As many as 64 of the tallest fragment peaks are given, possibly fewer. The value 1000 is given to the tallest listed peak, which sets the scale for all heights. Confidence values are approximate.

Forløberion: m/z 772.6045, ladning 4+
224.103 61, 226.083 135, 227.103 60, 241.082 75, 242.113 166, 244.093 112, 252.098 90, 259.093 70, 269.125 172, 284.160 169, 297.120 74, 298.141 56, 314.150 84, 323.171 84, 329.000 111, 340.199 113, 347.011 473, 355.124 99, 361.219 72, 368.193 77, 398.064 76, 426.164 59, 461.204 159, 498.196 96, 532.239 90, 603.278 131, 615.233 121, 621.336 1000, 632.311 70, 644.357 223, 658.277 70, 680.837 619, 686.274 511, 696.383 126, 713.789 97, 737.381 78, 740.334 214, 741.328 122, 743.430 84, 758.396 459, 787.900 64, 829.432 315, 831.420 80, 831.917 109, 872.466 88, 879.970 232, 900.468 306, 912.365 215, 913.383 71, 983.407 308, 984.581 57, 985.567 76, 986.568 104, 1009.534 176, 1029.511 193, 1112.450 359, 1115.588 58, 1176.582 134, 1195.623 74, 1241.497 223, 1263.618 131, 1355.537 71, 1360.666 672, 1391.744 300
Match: STDSSHAPEAEENASTLPSFEAAHPYSVR 0.99
Modifications: none
Molecular formula: C131H195N37O50
Precursor error: +1.1 ppm
Intensity explained: 64%
Backbone bonds with an ion: 19 of 28
Species: Leishmania tarentolae
Precursor neutral mass: 3086.389 Da
Explained peaks:
mz,ion
361.219,y3
621.336,y5
758.396,y6
829.432,y7
900.468,y8
1029.511,y9
1176.582,y10
1263.618,y11
632.311,y11++
1360.666,y12
680.837,y12++
737.381,y13++
787.900,y14++
831.420,y15++
615.233,b6
686.274,b7
912.365,b9
983.407,b10
1112.450,b11
1241.497,b12
1355.537,b13
713.789,b14++
658.277,a7
226.083,EN-H2O internal
227.103,PE internal
241.082,EE-H2O internal
244.093,EN internal
259.093,EE internal
298.141,APE internal
461.204,PSFE internal
532.239,PSFEA internal
603.278,PSFEAA internal
831.917,y15++ M+1

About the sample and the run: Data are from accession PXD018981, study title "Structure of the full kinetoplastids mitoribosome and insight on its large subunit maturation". Species listed for the study: Leishmania tarentolae and Trypanosoma cruzi cruzi. Cryo-EM study of mitoribosomes purified from the kinetoplastid parasites Leishmania tarentolae and Trypanosoma cruzi. Proteomics of the purified mitoribosome samples identifies their protein composition. The two species are analysed separately, without a treatment comparison. The sample was digested using trypsin. Spectra were acquired by HCD fragmentation; the instrument was Q Exactive.